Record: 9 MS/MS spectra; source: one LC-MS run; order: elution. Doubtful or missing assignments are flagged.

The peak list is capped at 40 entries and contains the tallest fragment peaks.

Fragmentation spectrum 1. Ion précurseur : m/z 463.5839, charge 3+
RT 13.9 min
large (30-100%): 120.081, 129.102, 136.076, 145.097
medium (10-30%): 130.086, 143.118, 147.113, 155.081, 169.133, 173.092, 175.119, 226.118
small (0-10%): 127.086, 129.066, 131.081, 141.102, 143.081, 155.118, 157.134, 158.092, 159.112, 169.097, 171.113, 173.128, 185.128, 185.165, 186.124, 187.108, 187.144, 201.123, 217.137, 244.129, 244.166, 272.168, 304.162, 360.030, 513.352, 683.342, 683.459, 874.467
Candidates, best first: {"TAATAVADAGKDVAK": "90%"}
Interpreted peaks: y1-18 at 129.102, y1-17 at 130.086, a2 at 145.097, y1 at 147.113, b2-18 at 155.081, y3^2 at 159.112, b2 at 173.092, y2-17 at 201.123, b3-18 at 226.118, b3 at 244.129, b8-18 at 683.342, y9 at 874.467

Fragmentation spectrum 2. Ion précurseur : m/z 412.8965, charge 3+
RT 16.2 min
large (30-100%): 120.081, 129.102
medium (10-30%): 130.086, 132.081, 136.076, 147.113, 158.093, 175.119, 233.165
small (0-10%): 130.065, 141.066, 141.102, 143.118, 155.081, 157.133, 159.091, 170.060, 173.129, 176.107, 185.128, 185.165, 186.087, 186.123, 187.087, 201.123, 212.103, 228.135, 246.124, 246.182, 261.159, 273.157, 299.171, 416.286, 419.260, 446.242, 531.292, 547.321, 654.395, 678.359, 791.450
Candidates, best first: {"FINAIMQSGKK": "99%"}
Interpreted peaks: immonium F at 120.081, y1-18 at 129.102, y1-17 at 130.086, y1 at 147.113, AI-28 internal at 157.133, NA-28 internal at 158.093, AI internal at 185.128, NA internal at 186.087, GK internal at 186.123, IN internal at 228.135, a2 at 233.165, b2 at 261.159, SGK internal at 273.157, INA internal at 299.171, y4 at 419.260, b4 at 446.242, y5 at 547.321, y6 at 678.359, y7 at 791.450

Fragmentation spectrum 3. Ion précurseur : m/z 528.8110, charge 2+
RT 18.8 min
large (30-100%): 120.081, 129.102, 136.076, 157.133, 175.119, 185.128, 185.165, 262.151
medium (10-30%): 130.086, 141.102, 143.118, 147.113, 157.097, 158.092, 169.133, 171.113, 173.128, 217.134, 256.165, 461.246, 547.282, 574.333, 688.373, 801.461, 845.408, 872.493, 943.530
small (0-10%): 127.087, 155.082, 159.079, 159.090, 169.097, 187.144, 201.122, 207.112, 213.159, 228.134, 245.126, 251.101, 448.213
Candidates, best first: {"IAALNLNTAR": "75%", "LAALNLNTAR": "25%"}
Leucine and isoleucine cannot be told apart here.
Interpreted peaks, assuming the first: a2 at 157.133, y1-17 at 158.092, y1 at 175.119, b2 at 185.128, b3 at 256.165, y4 at 461.246, y5 at 574.333, y6 at 688.373, y7 at 801.461, y8 at 872.493, y9 at 943.530

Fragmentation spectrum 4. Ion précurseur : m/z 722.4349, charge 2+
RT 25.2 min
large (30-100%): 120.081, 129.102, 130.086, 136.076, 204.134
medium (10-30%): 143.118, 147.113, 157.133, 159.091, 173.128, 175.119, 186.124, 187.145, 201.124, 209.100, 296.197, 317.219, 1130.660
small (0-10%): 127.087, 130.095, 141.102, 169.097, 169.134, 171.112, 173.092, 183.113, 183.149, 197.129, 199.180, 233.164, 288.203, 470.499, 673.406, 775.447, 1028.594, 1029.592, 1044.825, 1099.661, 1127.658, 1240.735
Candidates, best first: {"VTLFSARPGVVIGK": "99%"}
Interpreted peaks: immonium F at 120.081, y1-18 at 129.102, y1-17 at 130.086, y1 at 147.113, a2 at 173.128, b2-18 at 183.113, y2-18 at 186.124, b2 at 201.124, y2 at 204.134, b3-18 at 296.197, y3 at 317.219, b7 at 775.447, b10 at 1028.594, b10 M+1 at 1029.592, a11 at 1099.661, b11 at 1127.658, y11 at 1130.660, b12 at 1240.735

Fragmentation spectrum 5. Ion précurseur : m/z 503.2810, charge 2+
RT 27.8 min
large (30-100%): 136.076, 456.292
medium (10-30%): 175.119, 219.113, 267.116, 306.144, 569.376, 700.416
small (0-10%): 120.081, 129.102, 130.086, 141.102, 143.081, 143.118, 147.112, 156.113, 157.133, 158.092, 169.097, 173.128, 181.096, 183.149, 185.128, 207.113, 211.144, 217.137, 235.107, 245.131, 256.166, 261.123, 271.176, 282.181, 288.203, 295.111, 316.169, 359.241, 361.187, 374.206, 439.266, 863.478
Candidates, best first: {"AAYMLPALR": "99%"}
Interpreted peaks: immonium Y at 136.076, PA-28 internal at 141.102, b2 at 143.081, AL-28 internal at 157.133, y1-17 at 158.092, PA internal at 169.097, y1 at 175.119, LP-28 internal at 183.149, AL internal at 185.128, AY-28 internal at 207.113, LP internal at 211.144, ML-28 internal at 217.137, AY internal at 235.107, ML internal at 245.131, YM-28 internal at 267.116, y2-17 at 271.176, LPA internal at 282.181, y2 at 288.203, YM internal at 295.111, b3 at 306.144, y3 at 359.241, y4-17 at 439.266, y4 at 456.292, y5 at 569.376, y6 at 700.416, y7 at 863.478

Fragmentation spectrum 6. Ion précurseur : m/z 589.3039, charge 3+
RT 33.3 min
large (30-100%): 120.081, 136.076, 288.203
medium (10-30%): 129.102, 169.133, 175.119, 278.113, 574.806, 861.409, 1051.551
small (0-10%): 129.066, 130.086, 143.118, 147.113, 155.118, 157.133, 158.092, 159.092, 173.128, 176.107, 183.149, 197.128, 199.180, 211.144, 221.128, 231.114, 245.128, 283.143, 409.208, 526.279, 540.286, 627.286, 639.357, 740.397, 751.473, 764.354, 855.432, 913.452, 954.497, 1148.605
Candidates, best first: {"HFDVQLIGGMVLHDGK": "60%"}
Interpreted peaks: immonium F at 120.081, y1-18 at 129.102, y1-17 at 130.086, y1 at 147.113, b5 at 627.286, y9 at 913.452

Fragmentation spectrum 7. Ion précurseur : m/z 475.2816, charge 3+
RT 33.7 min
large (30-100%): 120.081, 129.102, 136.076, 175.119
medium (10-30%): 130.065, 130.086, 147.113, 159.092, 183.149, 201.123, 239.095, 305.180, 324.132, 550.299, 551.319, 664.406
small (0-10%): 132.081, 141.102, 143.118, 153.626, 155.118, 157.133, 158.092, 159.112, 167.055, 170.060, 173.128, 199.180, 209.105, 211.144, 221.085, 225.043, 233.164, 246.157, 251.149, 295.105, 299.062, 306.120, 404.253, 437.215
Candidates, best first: {"EGHLIPILFVSAK": "99%"}
Interpreted peaks: immonium F at 120.081, y1-18 at 129.102, y1-17 at 130.086, y1 at 147.113, IP-28 internal at 183.149, y2-17 at 201.123, IP internal at 211.144, HL internal at 251.149, y3 at 305.180, b3-18 at 306.120, b3 at 324.132, y4 at 404.253, b4 at 437.215, b5 at 550.299, y5 at 551.319, y6 at 664.406

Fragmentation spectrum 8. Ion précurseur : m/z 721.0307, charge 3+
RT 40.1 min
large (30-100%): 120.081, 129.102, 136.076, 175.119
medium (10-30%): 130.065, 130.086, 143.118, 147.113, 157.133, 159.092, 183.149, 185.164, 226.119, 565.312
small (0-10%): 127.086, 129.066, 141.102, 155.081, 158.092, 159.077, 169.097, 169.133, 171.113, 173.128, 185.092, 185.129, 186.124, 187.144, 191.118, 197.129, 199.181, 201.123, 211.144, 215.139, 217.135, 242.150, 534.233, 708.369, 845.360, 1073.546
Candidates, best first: {"FRDDGRDILFFVDNIYR": "90%"}
Interpreted peaks: immonium F at 120.081, immonium Y at 136.076, y1-17 at 158.092, y1 at 175.119, b4 at 534.233, y4 at 565.312, b7-17 at 845.360, y8 at 1073.546

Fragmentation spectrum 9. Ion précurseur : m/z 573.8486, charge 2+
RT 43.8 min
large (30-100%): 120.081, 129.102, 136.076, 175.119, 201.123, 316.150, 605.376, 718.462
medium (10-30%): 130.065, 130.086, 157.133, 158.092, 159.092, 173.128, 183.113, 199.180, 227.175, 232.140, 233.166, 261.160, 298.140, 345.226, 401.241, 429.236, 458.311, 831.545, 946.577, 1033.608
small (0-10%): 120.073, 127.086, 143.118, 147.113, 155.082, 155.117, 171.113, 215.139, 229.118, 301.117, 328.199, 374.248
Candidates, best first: {"LSDLLFILGR": "99%"}
Interpreted peaks: immonium F at 120.081, LG-28 internal at 143.118, y1-17 at 158.092, LG internal at 171.113, a2 at 173.128, y1 at 175.119, b2-18 at 183.113, LL-28 internal at 199.180, b2 at 201.123, LL internal at 227.175, DL internal at 229.118, y2 at 232.140, LF-28 internal at 233.166, LF internal at 261.160, b3-18 at 298.140, b3 at 316.150, y3-17 at 328.199, y3 at 345.226, a4 at 401.241, b4 at 429.236, y4 at 458.311, y5 at 605.376, y6 at 718.462, y7 at 831.545, y8 at 946.577, y9 at 1033.608

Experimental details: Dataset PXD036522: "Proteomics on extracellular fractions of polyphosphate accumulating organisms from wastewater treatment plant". An enrichment culture of polyphosphate accumulating organisms (dominated by Ca. Accumulibacter and Dechloromonas) was grown in an anaerobic-aerobic sequencing batch reactor simulating enhanced biological phosphate removal. The carbon source was switched to uniformly 13C-labelled acetate for 32 cycles (8 days), and biomass was sampled at the end of aerobic phases to follow 13C incorporation into extracellular polymeric substance proteins and estimate protein turnover. Recorded for this sample: organism: polyphosphate accumulating organism enrichment (Ca. Accumulibacter, Dechloromonas); material: extracellular polymeric substances of enrichment biomass; treatment: 13C-acetate labelling; medium: mineral medium with acetate and yeast extract; setting: anaerobic-aerobic sequencing batch reactor, end of aerobic phase; extract: alkaline EPS extraction (0.1 M NaOH, 80 °C). Protein cleavage by trypsin. Data were collected with HCD fragmentation on Q Exactive.